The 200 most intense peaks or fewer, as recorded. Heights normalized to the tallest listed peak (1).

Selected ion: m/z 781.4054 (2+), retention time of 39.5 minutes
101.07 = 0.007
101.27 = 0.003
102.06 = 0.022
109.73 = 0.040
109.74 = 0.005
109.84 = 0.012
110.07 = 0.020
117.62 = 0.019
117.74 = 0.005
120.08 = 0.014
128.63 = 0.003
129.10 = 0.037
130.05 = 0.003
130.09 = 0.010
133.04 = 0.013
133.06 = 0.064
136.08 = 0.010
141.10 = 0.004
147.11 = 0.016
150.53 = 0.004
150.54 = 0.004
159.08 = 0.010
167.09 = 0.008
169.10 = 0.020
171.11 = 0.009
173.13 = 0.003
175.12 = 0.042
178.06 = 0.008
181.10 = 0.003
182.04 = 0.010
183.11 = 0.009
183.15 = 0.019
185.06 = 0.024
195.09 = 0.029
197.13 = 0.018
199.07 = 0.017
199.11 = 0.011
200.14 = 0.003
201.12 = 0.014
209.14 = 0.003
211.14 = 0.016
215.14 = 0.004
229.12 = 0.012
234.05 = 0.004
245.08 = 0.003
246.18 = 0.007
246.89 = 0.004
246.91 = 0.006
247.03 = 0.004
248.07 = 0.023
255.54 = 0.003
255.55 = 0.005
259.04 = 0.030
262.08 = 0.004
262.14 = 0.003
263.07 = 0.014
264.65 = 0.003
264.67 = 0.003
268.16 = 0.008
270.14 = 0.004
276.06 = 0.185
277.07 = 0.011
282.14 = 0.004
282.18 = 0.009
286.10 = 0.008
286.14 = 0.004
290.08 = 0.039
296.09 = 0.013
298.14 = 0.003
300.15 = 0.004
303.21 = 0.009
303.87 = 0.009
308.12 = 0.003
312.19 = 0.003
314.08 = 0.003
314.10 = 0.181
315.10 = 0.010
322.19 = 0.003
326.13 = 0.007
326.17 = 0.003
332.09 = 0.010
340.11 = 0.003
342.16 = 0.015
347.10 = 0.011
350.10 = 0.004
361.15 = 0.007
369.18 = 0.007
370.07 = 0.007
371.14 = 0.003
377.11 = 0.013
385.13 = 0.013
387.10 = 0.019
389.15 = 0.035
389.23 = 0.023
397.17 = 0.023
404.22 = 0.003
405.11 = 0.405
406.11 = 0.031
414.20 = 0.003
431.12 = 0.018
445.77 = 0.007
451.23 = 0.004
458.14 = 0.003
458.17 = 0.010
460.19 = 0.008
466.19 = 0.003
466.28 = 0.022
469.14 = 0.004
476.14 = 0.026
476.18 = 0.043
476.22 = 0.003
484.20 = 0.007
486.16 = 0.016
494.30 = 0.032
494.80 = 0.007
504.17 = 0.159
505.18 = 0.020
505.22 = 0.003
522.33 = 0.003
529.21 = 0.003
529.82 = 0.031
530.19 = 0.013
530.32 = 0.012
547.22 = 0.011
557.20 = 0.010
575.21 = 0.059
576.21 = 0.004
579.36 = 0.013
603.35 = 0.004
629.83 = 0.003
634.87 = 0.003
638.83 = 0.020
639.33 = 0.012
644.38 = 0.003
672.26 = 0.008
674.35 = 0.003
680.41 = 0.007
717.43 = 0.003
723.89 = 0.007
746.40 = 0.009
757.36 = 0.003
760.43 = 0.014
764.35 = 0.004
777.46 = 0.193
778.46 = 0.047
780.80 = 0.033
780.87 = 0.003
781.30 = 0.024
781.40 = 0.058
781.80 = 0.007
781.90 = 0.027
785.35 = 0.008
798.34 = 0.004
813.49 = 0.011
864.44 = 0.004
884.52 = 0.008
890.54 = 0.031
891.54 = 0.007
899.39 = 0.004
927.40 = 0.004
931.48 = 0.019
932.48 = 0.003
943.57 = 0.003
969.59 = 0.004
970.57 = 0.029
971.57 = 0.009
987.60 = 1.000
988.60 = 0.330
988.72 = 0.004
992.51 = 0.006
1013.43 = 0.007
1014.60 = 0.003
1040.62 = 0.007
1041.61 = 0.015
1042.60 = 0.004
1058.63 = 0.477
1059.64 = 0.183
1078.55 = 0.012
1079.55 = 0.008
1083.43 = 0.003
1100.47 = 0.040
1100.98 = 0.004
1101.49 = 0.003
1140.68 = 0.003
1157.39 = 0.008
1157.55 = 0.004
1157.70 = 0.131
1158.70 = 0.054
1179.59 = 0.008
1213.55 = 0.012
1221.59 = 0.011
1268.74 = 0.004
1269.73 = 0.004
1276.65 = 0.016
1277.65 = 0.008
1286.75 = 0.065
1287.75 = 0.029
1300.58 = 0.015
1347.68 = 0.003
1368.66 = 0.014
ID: DC(cam)EVAPLPTIYKR, probability 99%
Elemental formula: C69H112N18O21S | Precursor error: -0.5 ppm | Matched intensity: 75% | Bonds covered: 12 of 12 | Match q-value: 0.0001 | Taxon: Homo sapiens | Measured neutral mass: 1560.796 Da
Interpreted peaks: 987.60: y8 | 1058.63: y9 | 405.11: b3 | 988.60: y8 isotope | 777.46: y6 | 276.06: b2 | 1059.64: y9 isotope | 504.17: b4 | 1157.70: y10 | 1286.75: y11 | 575.21: b5 | 1158.70: y10 isotope | 778.46: y6 isotope | 476.18: a4 | 175.12: y1 | 290.08: C(cam)E internal | 389.15: C(cam)EV internal | 494.30: y8++ | 890.54: y7 | 406.11: b3 isotope | 529.82: y9++ | 970.57: y8-NH3 | 1287.75: y11 isotope | 248.07: a2 | 389.23: y6++ | 466.28: y3 | 102.06: immonium E | 169.10: AP internal | 505.18: b4 isotope | 183.15: PL-CO internal | 387.10: b3-H2O | 197.13: TI-H2O internal | 486.16: b4-H2O | 211.14: PL internal | 1041.61: y9-NH3 | 201.12: EV-CO internal | 760.43: y6-NH3 | 579.36: y4 | 133.04: immonium C(cam) | 377.11: a3 | 530.32: y9++ isotope | 229.12: EV internal | 547.22: a5 | 199.11: PT internal | 277.07: b2 isotope | 557.20: b5-H2O | 136.08: immonium Y | 282.18: APL internal | 971.57: y8-NH3 isotope | 303.21: y2 | 171.11: VA internal | 268.16: VAP internal | 785.35: b7 | 460.19: C(cam)EVA internal | 672.26: b6 | 723.89: y12++ | 494.80: y8++ isotope | 891.54: y7 isotope | 1040.62: y9-H2O | 680.41: y5 | 445.77: y7++ | 969.59: y8-H2O | 576.21: b5 isotope | 215.14: TI internal | 141.10: AP-CO internal | 282.14: EVA-H2O internal | 1268.74: y11-H2O | 603.35: PTIYK internal | 262.08: C(cam)E-CO internal | 300.15: EVA internal | 634.87: y11-H2O++ | 181.10: PT-H2O internal | 1140.68: y10-NH3 | 312.19: LPT internal | 757.36: a7 | 522.33: PLPTI internal | 371.14: C(cam)EV-H2O internal

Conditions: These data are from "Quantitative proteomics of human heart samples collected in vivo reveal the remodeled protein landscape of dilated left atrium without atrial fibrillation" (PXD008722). Species sampled: Homo sapiens. Recorded for this sample: material: right atrium biopsy; clinical group: mitral valve regurgitation; fraction: 4. Digestion enzyme: trypsin. Spectra from Q Exactive, fragmentation method HCD.